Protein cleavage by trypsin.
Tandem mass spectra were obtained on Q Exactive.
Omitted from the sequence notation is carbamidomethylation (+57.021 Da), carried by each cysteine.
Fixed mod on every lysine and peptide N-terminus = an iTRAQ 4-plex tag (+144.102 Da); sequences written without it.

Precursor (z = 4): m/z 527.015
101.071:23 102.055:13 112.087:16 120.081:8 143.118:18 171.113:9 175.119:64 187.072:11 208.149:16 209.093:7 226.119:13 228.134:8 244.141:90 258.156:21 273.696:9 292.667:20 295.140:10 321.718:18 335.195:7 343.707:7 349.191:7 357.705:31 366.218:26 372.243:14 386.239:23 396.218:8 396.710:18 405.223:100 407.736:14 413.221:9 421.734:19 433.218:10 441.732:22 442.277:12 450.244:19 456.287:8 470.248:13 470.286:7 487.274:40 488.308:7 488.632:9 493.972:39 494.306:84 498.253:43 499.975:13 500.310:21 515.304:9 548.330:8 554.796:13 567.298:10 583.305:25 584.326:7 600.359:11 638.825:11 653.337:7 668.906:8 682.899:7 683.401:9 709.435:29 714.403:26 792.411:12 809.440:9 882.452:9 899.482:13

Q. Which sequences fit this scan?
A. RADLNQGIGEPQS[Phospho]PSRR - high, 98%

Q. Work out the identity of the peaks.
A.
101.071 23 Q immonium
102.055 13 E immonium
112.087 16 R-NH3 immonium
120.081 8 ?
143.118 18 int GI-CO
171.113 9 int GI
175.119 64 y1
187.072 11 int AD
208.149 16 ?
209.093 7 ?
226.119 13 int PQ
228.134 8 int LN
244.141 90 b3^2
258.156 21 y4^2
273.696 9 ?
292.667 20 y5-H3PO4^2
295.140 10 ?
321.718 18 ?
335.195 7 ?
343.707 7 ?
349.191 7 b5-NH3^2
357.705 31 b5^2
366.218 26 ?
372.243 14 ?
386.239 23 ?
396.218 8 ?
396.710 18 ?
405.223 100 y7-H3PO4^2
407.736 14 ?
413.221 9 b6-NH3^2
421.734 19 b6^2
433.218 10 ?
441.732 22 b7-NH3^2
442.277 12 ?
450.244 19 b7^2
456.287 8 ?
470.248 13 b3-NH3
470.286 7 ?
487.274 40 b3
488.308 7 ?
488.632 9 ?
493.972 39 ?
494.306 84 ?
498.253 43 y9-H3PO4^2
499.975 13 ?
500.310 21 ?
515.304 9 y4
548.330 8 ?
554.796 13 y10-H3PO4^2
567.298 10 ?
583.305 25 y11-H3PO4^2
584.326 7 y5-H3PO4
600.359 11 b4
638.825 11 ?
653.337 7 ?
668.906 8 ?
682.899 7 ?
683.401 9 ?
709.435 29 ?
714.403 26 b5
792.411 12 ?
809.440 9 y7-H3PO4
882.452 9 b7-NH3
899.482 13 b7